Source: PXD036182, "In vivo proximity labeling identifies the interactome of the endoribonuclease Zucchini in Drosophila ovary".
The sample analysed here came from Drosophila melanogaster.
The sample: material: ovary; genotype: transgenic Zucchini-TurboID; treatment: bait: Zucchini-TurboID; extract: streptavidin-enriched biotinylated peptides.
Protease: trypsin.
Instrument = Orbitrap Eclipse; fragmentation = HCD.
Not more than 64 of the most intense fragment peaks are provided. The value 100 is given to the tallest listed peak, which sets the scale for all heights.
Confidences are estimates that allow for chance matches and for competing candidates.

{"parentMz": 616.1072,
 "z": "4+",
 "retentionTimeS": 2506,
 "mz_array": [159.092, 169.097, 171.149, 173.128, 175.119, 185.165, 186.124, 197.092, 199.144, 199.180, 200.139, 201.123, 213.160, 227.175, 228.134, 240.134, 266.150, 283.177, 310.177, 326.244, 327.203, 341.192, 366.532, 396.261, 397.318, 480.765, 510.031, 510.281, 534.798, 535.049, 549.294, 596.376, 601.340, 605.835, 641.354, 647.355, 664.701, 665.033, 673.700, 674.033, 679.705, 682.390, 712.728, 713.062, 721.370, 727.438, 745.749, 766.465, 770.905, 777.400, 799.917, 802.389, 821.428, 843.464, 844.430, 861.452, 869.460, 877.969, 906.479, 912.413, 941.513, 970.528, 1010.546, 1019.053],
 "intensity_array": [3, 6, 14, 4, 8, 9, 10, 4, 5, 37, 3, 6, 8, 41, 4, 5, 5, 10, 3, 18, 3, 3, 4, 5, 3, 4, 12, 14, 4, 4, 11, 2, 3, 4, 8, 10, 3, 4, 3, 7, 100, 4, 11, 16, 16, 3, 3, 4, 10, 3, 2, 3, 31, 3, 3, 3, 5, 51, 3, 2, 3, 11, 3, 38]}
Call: LLVVPK[Carbamidomethyl]LTVC[Carbamidomethyl]ALHVTQTARER, 0.75
Peak assignments:
ion	m/z
int VV-CO	171.149
int TV-CO	173.128
y1	175.119
int LV-CO	185.165
int VV	199.144
a2	199.180
int TV	201.123
int LV	213.160
b2	227.175
y4^2+	266.150
int PK[Carbamidomethyl]	283.177
b3	326.244
y9^3+	366.532
int PK[Carbamidomethyl]L	396.261
y8^2+	480.765
y18^4+	534.798
y18^4+ isotope	535.049
y9^2+	549.294
int PK[Carbamidomethyl]LTV	596.376
y10^2+	605.835
y11^2+	641.354
y16^3+	647.355
y17^3+	679.705
y18^3+	712.728
y18^3+ isotope	713.062
y12^2+	721.370
y19^3+	745.749
y13^2+	770.905
y14^2+	821.428
y7-NH3	844.430
y7	861.452
y15-NH3^2+	869.460
y15^2+	877.969
y16^2+	970.528
y17-NH3^2+	1010.546
y17^2+	1019.053